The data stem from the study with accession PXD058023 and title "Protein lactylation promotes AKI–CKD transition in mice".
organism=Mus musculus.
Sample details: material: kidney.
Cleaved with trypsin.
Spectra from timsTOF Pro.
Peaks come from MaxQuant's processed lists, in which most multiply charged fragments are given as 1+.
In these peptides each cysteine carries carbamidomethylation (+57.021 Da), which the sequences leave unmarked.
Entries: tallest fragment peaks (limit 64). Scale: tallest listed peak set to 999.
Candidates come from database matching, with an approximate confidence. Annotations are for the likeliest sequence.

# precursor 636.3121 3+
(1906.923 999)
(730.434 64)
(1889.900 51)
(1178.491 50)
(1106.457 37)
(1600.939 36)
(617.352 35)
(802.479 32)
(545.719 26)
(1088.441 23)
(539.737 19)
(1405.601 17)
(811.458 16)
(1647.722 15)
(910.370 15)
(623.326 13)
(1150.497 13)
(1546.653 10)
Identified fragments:
1906.92: precursor+
730.43: y6+
1106.46: b8+
617.35: y5+
1088.44: b8-H2O+
1405.60: b11+
1647.72: b13+
Peptide candidates:
1. YSQHDM[Oxidation]NK[hydroxyisobutyryl]ALDLELK: less likely
Observed mass: 1905.914 Da